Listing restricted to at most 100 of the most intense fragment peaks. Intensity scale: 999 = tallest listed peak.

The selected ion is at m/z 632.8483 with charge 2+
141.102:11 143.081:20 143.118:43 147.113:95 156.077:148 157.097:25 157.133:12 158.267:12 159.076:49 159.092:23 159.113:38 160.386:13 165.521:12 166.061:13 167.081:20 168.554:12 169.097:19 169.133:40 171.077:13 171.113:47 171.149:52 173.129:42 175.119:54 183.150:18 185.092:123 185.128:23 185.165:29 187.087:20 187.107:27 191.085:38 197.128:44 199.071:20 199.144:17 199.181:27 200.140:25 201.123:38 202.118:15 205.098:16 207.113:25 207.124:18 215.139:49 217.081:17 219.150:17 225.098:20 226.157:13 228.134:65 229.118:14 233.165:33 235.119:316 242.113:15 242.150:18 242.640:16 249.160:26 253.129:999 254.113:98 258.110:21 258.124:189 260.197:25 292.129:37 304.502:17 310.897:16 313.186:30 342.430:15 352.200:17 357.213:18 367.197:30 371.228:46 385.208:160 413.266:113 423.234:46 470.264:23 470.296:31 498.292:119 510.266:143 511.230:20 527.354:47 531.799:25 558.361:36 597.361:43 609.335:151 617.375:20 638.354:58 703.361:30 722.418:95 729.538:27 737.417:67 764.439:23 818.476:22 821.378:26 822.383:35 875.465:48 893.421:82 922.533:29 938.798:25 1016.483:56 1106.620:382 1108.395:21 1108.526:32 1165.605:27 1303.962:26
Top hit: GTPSSLLVSAVPH (0.99)
Monoisotopic mass: 1263.6823 Da; Precursor mass error: -0.2 ppm; Explained intensity: 62%; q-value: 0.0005; Source protein: Myotubularin-related protein 5 (Sbf1, Q6ZPE2); Residues: 1692-1704; Organism: Mus musculus; Precursor neutral mass: 1263.682 Da; Peptide ends: one end was not made by the enzyme; Residues whose order the peaks leave open: G1-T2, P3-S4, S5-L6
Fragment ions: 143.118 internal AV-CO | 156.077 y1 | 157.097 internal PS-CO | 159.076 b2 | 159.113 internal VS-CO | 167.081 internal PS-H2O | 169.097 internal VS-H2O | 169.133 internal VP-CO | 171.113 internal AV | 173.129 internal SL-CO | 185.092 internal PS | 187.107 internal VS | 197.128 internal VP | 201.123 internal SL | 228.134 a3 | 235.119 y2-H2O | 253.129 y2 | 352.200 y3 | 357.213 internal VSAV | 371.228 internal LVSA | 385.208 internal PSSL | 423.234 y4 | 498.292 internal PSSLL | 510.266 y5 | 597.361 internal PSSLLV | 609.335 y6 | 638.354 b7-H2O | 722.418 y7 | 737.417 b8-H2O | 922.533 y9 | 1106.620 y11

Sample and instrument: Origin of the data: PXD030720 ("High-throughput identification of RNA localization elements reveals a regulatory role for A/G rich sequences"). Material from Mus musculus was analysed. Sample conditions: material: RNA pull-down eluate from differentiated neuronal cell lysate; extract: desthiobiotinylated RNA affinity purification. The enzyme used for digestion was trypsin. Instrument used: Q Exactive HF. Peaks come from MaxQuant's processed lists, in which most multiply charged fragments are given as 1+.